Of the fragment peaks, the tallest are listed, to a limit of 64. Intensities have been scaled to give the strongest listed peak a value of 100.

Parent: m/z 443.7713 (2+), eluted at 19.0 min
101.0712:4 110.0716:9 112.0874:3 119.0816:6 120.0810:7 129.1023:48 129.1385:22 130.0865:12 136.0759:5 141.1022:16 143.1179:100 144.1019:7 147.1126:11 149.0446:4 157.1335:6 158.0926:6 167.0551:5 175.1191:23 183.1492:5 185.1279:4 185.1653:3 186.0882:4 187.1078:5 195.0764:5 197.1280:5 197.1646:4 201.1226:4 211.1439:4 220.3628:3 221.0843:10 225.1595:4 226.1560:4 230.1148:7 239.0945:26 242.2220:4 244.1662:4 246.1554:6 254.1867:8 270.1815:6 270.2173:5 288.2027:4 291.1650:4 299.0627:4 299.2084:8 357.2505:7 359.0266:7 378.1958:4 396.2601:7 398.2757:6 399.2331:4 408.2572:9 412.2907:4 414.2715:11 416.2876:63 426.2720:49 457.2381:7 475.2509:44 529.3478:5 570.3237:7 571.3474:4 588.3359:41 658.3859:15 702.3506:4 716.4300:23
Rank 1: [+57.0215]-IKLPSGSK
Match probability: 85%
Modified residues: carbamidomethylation on the N-terminus
Molecular formula: C39H71N11O12
Theoretical neutral mass: 885.5284 Da
Intensity explained: 47%
Bond coverage: 6 of 7
Measured neutral mass: 885.528 Da
Stretches of unproven order: G6-S7
Ion assignments:
101.0712 4 ?
110.0716 9 ?
112.0874 3 ?
119.0816 6 ?
120.0810 7 ?
129.1023 48 y1-H2O
129.1385 22 ?
130.0865 12 y1-NH3
136.0759 5 ?
141.1022 16 ?
143.1179 100 a1
144.1019 7 ?
147.1126 11 y1
149.0446 4 ?
157.1335 6 ?
158.0926 6 ?
167.0551 5 ?
175.1191 23 ?
183.1492 5 ?
185.1279 4 ?
185.1653 3 ?
186.0882 4 ?
187.1078 5 ?
195.0764 5 ?
197.1280 5 ?
197.1646 4 ?
201.1226 4 ?
211.1439 4 ?
220.3628 3 ?
221.0843 10 ?
225.1595 4 ?
226.1560 4 ?
230.1148 7 ?
239.0945 26 ?
242.2220 4 ?
244.1662 4 ?
246.1554 6 ?
254.1867 8 ?
270.1815 6 ?
270.2173 5 ?
288.2027 4 ?
291.1650 4 y3
299.0627 4 ?
299.2084 8 b2
357.2505 7 ?
359.0266 7 ?
378.1958 4 y4
396.2601 7 ?
398.2757 6 ?
399.2331 4 ?
408.2572 9 ?
412.2907 4 b3
414.2715 11 ?
416.2876 63 ?
426.2720 49 internal-KLPS
457.2381 7 y5-H2O
475.2509 44 y5
529.3478 5 ?
570.3237 7 y6-H2O
571.3474 4 ?
588.3359 41 y6
658.3859 15 ?
702.3506 4 ?
716.4300 23 y7

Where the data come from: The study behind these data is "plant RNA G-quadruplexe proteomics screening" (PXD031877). The sample under study is from Arabidopsis thaliana. The sample: material: 7-day-old seedling lysate. Enzymatic digestion was performed using trypsin. Recorded on Q Exactive HF-X.